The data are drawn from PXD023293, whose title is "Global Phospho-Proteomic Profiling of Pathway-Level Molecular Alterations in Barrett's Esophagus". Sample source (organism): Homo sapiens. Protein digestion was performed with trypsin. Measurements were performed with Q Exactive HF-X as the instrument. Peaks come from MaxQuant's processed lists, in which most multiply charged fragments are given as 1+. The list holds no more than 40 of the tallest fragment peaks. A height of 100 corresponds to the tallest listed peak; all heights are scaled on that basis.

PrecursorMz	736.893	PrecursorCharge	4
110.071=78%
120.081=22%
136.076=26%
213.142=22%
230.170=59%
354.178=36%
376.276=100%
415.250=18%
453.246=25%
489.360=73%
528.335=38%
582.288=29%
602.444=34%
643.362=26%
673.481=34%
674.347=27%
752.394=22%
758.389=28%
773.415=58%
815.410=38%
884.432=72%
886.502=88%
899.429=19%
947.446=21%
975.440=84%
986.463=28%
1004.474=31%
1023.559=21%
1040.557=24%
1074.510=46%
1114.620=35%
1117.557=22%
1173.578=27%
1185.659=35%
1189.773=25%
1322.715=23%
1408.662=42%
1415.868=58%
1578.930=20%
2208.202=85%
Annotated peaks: 376.28 y1, 489.36 y2, 602.44 y3, 673.48 y4, 886.50 y16++, 415.25 b2, 528.34 b3, 643.36 b4, 758.39 b5, 815.41 b6, 975.44 b7, 1074.51 b8, 1173.58 b9, 947.45 a7, 354.18 int(PGAGA), 453.25 int(PGAGAV), 230.17 tag ion
Call: [TMT6plex]-NAIDDGC[Carbamidomethyl]VVPGAGAVEVAM[Oxidation]AEALIK[TMT6plex] (firm)
Formula: C121[13C]8H216N30[15N]2O41S2
Explained intensity: 48%
Backbone bonds with an ion: 12 of 24
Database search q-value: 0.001
Protein: T-complex protein 1 subunit zeta (CCT6A, P40227)
Protein's organism: Homo sapiens
Stretches of unproven order: N1-A2, P10-E21